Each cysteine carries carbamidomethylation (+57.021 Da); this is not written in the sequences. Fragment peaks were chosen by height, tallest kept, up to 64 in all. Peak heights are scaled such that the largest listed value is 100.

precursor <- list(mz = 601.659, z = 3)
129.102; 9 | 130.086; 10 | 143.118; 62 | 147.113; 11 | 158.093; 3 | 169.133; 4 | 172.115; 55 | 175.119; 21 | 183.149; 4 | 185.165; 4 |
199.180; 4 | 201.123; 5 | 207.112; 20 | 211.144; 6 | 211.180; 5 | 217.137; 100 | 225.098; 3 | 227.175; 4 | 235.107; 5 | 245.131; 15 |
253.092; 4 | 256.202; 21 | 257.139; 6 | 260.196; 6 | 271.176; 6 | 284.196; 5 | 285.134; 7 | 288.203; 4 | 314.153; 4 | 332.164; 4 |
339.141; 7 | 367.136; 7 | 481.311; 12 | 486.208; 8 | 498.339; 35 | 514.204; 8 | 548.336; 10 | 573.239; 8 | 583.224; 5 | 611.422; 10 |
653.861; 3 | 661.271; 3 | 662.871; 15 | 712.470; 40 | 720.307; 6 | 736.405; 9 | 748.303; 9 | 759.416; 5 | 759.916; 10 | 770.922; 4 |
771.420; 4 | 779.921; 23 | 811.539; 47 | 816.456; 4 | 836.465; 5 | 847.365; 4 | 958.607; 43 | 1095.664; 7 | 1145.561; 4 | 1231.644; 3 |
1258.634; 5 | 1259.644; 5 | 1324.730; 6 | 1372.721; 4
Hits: {"MLSFGGDHFVTLPLLR": 0.99}
Mods: none
Calculated monoisotopic mass: 1801.9549 Da
Matched intensity: 64%
Taxon: Escherichia coli
Neutral mass: 1801.955 Da
Ions assigned:
| m/z | ion |
|---|---|
| 217.137 | a2 |
| 811.539 | y7 |
| 958.607 | y8 |
| 712.470 | y6 |
| 498.339 | y4 |
| 779.921 | y14 2+ |
| 175.119 | y1 |
| 207.112 | SF-CO internal |
| 662.871 | y12 2+ |
| 245.131 | b2 |
| 481.311 | y4-NH3 |
| 611.422 | y5 |
| 548.336 | y9 2+ |
| 736.405 | y13 2+ |
| 1095.664 | y9 |
| 367.136 | GGDH internal |
| 285.134 | HF internal |
| 1324.730 | y12 |
| 211.144 | LP internal |
| 257.139 | HF-CO internal |
| 271.176 | y2-NH3 |
| 836.465 | y15 2+ |
| 201.123 | LS internal |
| 235.107 | SF internal |
| 253.092 | DH internal |
| 332.164 | b3 |
| 199.180 | LL-CO internal |
| 227.175 | LL internal |
| 288.203 | y2 |
| 183.149 | LP-CO internal |
| 771.420 | y14-H2O 2+ M+1 |
| 314.153 | b3-H2O |
| 770.922 | y14-H2O 2+ |
| 653.861 | y12-H2O 2+ |
| 158.093 | y1-NH3 |
| 225.098 | DH-CO internal |

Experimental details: Sample origin: Escherichia coli. Digested with trypsin. Acquired on Q Exactive with HCD.